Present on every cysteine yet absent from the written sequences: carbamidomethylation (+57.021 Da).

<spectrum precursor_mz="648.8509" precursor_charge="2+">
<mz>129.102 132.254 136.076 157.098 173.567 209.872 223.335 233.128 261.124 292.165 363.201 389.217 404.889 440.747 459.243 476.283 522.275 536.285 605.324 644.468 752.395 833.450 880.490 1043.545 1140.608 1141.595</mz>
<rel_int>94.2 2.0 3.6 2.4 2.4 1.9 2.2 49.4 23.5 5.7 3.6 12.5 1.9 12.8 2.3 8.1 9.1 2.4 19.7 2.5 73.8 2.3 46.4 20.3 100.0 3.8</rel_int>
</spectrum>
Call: GVPYKFEITSR, very strong, 99%
PTMs: none; Monoisotopic mass: 1295.6874 Da; Bond coverage: 7 of 10; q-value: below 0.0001; Source protein: Putative heme-copper oxidase subunit II (coxB, A0A060HPG5); Organism: Nitrososphaera viennensis
Annotated peaks: 363.201 (y3); 476.283 (y4); 605.324 (y5); 752.395 (y6); 880.490 (y7); 440.747 (y7++); 1043.545 (y8); 522.275 (y8++); 1140.608 (y9); 157.098 (b2); 459.243 (b8-NH3++); 129.102 (a2); 233.128 (internal-PY-CO); 261.124 (internal-PY); 292.165 (internal-YK); 389.217 (internal-PYK); 536.285 (internal-PYKF); 136.076 (imm. Y)

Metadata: The sample material stems from Nitrososphaera viennensis EN76. Biomass filtered, bead-beating lysis, TRIzol protein extraction, methanol/acetone wash, in-solution Lys-C/trypsin digestion, desalting; 0.5 µg peptides on EASY-Spray C18, label-free DDA HCD on Q Exactive Plus. Sample details: strain: EN76; material: cells; treatment: copper limitation (TETA chelator); time: 13 days; extract: TRIzol protein extract. Proteins were subjected to digestion with trypsin. The data come from Q Exactive Plus. Note that fragments of known charge are reported as if singly charged.